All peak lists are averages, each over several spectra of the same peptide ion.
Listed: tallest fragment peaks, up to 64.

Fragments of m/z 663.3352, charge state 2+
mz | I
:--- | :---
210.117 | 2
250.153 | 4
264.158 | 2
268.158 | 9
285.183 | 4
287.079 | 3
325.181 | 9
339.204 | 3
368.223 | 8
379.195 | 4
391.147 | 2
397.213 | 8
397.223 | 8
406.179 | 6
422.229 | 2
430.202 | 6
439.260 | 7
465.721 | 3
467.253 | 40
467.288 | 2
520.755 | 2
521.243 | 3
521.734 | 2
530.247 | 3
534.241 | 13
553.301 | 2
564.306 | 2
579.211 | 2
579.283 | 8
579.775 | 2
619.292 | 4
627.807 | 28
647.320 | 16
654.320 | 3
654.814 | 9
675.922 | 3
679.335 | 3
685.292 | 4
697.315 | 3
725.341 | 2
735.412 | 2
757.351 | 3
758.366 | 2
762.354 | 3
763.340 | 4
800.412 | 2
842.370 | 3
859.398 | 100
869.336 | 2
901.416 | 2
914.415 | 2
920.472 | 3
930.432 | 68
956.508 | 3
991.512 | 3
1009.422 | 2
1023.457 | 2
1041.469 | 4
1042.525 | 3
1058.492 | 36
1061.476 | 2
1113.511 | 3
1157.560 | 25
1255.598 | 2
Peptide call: APVQAPDLQAC(+57.02)R 0.99
Modifications: carbamidomethylation on C11
Calculated mass: 1324.6558 Da
Bonds covered: 10 of 11
Fragment annotation: 250.153 is b3-18; 268.158 is b3; 325.181 is int(PVQ); 379.195 is b4-17; 406.179 is y3; 430.202 is y7^2; 439.260 is a5; 465.721 is y8^2; 467.253 is b5; 521.243 is y9-17^2; 534.241 is y4; 564.306 is b6; 579.283 is y10^2; 579.775 is y10^2 M+1; 619.292 is y11-17^2; 627.807 is y11^2; 647.320 is y5; 654.320 is precursor-18^2; 654.814 is precursor-17^2; 679.335 is b7; 685.292 is int(PDLQAC(+57.02)); 762.354 is y6; 842.370 is y7-17; 859.398 is y7; 920.472 is b9; 930.432 is y8; 991.512 is b10; 1041.469 is y9-17; 1058.492 is y9; 1157.560 is y10

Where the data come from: Sample: Zea mays. The technique used to fragment the peptides was CID.